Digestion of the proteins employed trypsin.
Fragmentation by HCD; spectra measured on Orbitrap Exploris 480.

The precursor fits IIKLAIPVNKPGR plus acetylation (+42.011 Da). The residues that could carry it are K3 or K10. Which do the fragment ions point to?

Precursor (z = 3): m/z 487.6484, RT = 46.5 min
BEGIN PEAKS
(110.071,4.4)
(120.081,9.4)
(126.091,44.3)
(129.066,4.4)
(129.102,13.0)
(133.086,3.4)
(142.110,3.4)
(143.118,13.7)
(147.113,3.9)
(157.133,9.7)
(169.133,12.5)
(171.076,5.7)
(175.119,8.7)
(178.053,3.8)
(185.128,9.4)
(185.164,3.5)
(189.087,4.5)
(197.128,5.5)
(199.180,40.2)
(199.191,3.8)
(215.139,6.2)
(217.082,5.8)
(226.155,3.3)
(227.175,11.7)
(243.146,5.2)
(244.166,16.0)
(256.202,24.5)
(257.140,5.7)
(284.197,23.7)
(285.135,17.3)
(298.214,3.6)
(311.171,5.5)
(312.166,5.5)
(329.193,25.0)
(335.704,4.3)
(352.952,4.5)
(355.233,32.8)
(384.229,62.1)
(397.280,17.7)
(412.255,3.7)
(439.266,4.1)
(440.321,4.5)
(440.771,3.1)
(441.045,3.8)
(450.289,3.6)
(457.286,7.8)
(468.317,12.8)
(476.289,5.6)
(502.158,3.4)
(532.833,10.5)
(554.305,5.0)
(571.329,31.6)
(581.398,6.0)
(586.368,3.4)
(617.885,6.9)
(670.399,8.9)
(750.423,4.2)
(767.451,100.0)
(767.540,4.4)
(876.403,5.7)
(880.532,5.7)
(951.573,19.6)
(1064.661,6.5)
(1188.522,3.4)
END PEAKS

The modification must be on K3, not on K10, to fit y7++ at 384.229, y5 at 571.329 and y7 at 767.451. The site is K3, and the peptide is written IIK(+42.01)LAIPVNKPGR.

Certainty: highly likely
Peaks accounted for:
767.451: y7
384.229: y7++
126.091: imm(K(ac)-NH3)
199.180: a2
355.233: K(+42.01)LA internal
571.329: y5
329.193: y3
256.202: IK(+42.01)-CO internal
284.197: IK(+42.01) internal
951.573: y9
397.280: b3
143.118: imm(K(ac))
468.317: IK(+42.01)LA internal
169.133: PV-CO internal
227.175: b2
532.833: y10++
157.133: LA-CO internal
185.128: LA internal
670.399: y6
175.119: y1
457.286: y4
617.885: y11++
1064.661: y10
581.398: b5
880.532: y8
476.289: y9++
197.128: PV internal
312.166: y3-NH3
311.171: PVN internal
243.146: NK internal
554.305: y5-NH3
335.704: y6++
750.423: y7-NH3
439.266: PVNK internal
412.255: y11+++
298.214: LAI internal
226.155: KP internal
440.771: y8++